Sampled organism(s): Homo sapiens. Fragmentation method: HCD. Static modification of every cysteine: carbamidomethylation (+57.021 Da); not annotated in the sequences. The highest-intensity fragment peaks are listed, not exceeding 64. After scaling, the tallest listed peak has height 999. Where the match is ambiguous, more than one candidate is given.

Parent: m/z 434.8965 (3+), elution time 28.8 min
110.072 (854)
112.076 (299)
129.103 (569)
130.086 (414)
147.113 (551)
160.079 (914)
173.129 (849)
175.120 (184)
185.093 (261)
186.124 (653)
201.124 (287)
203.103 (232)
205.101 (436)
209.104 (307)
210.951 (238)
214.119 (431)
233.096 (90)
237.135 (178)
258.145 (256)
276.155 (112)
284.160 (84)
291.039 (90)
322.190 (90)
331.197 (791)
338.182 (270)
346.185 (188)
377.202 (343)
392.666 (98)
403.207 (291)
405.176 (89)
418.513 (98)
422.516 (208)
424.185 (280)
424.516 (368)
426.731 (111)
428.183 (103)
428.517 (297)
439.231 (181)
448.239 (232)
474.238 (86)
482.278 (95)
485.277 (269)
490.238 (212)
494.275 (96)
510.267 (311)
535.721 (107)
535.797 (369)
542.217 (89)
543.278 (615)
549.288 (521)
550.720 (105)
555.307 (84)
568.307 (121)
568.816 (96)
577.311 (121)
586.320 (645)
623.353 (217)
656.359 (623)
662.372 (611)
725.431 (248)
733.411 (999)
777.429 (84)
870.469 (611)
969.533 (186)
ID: MTTVHAITATQ[Deamidated]K 99%
Modifications: deamidation on Q11 | Error: +2.1 ppm | Explained intensity: 45% | Cleavages seen: 11 of 11 | Precursor neutral mass: 1301.668 Da | Stretches of unproven order: none
Ions assigned: 733.411 is y7 | 110.072 is Imm-H | 586.320 is y11²⁺ | 662.372 is y6 | 870.469 is y8 | 129.103 is y1-H2O | 147.113 is y1 | 549.288 is y5 | 205.101 is a2 | 130.086 is y1-NH3 | 535.797 is y10²⁺ | 377.202 is y3 | 338.182 is internal TVH | 485.277 is y9²⁺ | 258.145 is y2-H2O | 448.239 is y4 | 969.533 is y9 | 439.231 is internal TTVH | 577.311 is y11-H2O²⁺ | 276.155 is y2 | 426.731 is y8-H2O²⁺ | 233.096 is b2 | 322.190 is internal HAI